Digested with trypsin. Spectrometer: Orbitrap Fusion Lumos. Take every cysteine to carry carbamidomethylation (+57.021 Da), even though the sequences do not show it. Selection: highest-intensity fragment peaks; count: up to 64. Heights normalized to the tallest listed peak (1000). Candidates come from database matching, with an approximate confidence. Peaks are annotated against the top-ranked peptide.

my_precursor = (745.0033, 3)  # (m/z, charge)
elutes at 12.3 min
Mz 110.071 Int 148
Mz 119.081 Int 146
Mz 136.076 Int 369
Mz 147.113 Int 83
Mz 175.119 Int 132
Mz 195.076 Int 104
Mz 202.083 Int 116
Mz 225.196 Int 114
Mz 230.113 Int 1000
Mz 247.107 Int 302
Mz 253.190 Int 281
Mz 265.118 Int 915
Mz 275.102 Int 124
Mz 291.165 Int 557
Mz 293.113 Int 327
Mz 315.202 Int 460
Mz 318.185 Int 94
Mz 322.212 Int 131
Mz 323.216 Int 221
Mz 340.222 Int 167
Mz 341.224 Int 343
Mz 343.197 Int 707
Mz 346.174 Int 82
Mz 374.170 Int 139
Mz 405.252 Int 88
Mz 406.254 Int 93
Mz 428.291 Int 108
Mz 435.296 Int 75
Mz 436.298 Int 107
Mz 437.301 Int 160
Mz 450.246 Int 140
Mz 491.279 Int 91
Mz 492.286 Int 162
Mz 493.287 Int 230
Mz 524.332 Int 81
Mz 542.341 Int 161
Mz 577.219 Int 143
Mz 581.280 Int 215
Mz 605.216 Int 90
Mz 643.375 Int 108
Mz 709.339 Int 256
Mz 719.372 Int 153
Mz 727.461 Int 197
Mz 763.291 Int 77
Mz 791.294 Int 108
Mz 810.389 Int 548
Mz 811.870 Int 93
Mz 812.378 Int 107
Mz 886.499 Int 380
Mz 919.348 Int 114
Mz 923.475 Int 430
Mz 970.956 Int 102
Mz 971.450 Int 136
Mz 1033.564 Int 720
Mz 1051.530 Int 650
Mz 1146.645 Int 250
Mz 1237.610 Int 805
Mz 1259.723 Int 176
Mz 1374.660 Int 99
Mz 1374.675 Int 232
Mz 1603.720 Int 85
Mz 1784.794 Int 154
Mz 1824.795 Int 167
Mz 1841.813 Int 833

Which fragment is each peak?
175.12 y1; 450.25 y3; 581.28 y4; 709.34 y5; 810.39 y6; 923.48 y7; 1051.53 y8; 1237.61 y9; 1374.68 y10; 1784.79 y13; 1841.81 y14; 970.96 y15²⁺; 293.11 b2; 1603.72 y12-H2O; 1824.80 y14-NH3; 275.10 b2-H2O; 374.17 b3-H2O; 265.12 a2; 110.07 Imm-H; 136.08 Imm-Y; 971.45 y15²⁺ isotope

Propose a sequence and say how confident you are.
EYVGYCSHWQLTQMFQR
Confidence: 99%
Other candidates: none close
Likely interfering peptide: TQLIFGSVTNIPAK (2+, m/z 744.93): 147.11 y1; 230.11 b2; 315.20 y3; 343.20 b3; 643.38 y6; 886.50 y9; 1033.56 y10; 1146.65 y11